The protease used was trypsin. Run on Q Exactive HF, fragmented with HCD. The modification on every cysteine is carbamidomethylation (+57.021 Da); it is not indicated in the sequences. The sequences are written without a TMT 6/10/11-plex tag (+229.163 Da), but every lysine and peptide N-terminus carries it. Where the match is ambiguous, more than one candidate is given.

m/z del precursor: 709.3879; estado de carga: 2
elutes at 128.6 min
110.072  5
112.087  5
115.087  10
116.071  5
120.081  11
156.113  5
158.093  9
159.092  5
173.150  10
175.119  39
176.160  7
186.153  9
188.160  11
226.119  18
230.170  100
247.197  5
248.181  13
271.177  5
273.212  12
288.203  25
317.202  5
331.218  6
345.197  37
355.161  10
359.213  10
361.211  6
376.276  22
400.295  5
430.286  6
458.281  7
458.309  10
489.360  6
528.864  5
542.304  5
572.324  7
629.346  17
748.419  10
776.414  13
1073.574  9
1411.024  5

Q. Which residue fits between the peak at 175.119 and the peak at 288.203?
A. A residue mass of 113.084, that of leucine or isoleucine (L/I), matches the observed gap of 113.084.

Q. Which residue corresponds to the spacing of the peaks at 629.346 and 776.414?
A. Between the peaks lies a gap of 147.068, matching phenylalanine (F), for which the residue mass is 147.068.

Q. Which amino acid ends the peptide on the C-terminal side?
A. Residue: arginine (R).

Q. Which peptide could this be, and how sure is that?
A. DINGFPQELR
Assignment confidence: 99%
Not ruled out: nothing close

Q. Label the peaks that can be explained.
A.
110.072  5 [?]
112.087  5 [imm R-17]
115.087  10 [?]
116.071  5 [?]
120.081  11 [imm F]
156.113  5 [?]
158.093  9 [y1-17]
159.092  5 [?]
173.150  10 [?]
175.119  39 [y1]
176.160  7 [?]
186.153  9 [?]
188.160  11 [?]
226.119  18 [?]
230.170  100 [tag ion]
247.197  5 [?]
248.181  13 [?]
271.177  5 [y2-17]
273.212  12 [?]
288.203  25 [y2]
317.202  5 [a1]
331.218  6 [?]
345.197  37 [b1]
355.161  10 [int. PQE]
359.213  10 [?]
361.211  6 [?]
376.276  22 [?]
400.295  5 [?]
430.286  6 [a2]
458.281  7 [b2]
458.309  10 [?]
489.360  6 [?]
528.864  5 [?]
542.304  5 [?]
572.324  7 [b3]
629.346  17 [b4]
748.419  10 [a5]
776.414  13 [b5]
1073.574  9 [y9]
1411.024  5 [?]

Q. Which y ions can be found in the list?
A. y1, y2 and y9.

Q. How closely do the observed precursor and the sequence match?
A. Calculation gives m/z 709.3855, hence an error of +3.4 ppm.

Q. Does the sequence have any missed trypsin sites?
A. The peptide contains none.